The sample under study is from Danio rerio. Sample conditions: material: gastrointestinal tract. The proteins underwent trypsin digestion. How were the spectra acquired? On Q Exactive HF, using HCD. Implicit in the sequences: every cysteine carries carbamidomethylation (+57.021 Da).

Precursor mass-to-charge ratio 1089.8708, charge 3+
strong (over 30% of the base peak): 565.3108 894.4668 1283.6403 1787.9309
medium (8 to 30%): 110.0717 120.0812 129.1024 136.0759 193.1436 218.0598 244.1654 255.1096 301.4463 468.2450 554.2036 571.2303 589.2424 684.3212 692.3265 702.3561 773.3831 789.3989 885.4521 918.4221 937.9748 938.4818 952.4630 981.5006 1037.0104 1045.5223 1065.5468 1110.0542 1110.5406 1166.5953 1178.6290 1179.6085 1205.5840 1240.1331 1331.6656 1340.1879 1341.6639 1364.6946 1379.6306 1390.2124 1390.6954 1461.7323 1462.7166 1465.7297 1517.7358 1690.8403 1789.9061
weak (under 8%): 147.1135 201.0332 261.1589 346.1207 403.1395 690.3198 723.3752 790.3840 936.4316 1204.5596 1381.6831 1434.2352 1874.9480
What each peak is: y1 147.1135 | y2 244.1654 | y5 565.3108 | y6 702.3561 | y7 789.3989 | y8 952.4630 | y9 1065.5468 | y10 1178.6290 | y11 1364.6946 | y12 1465.7297 | y14 1690.8403 | y15 1787.9309 | y15^2+ 894.4668 | y16 1874.9480 | y16^2+ 937.9748 | y17^2+ 981.5006 | y18^2+ 1045.5223 | y19^2+ 1110.0542 | y20^2+ 1166.5953 | y21^2+ 1240.1331 | y22^2+ 1283.6403 | y23^2+ 1340.1879 | y26^2+ 1461.7323 | b2 218.0598 | b3 346.1207 | b4 403.1395 | b6 589.2424 | b9 936.4316 | y1-18 129.1024 | y15-18^2+ 885.4521 | y18-17^2+ 1037.0104 | y23-17^2+ 1331.6656 | b6-18 571.2303 | b7-18 684.3212 | b9-18 918.4221 | internal-FL 261.1589 | imm. H 110.0717 | imm. F 120.0812 | imm. Y 136.0759 | y16^2+ M+1 938.4818
Rank 1: GCQGSVLSFLEQSSPPQTWLLYSHPSHPK (confidence 0.99)
Monoisotopic mass: 3266.5819 Da | Share of listed intensity explained: 74% | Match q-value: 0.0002 | Protein match: exo-alpha-sialidase (neu3.4, A7TUD7) | Measured neutral mass: 3266.591 Da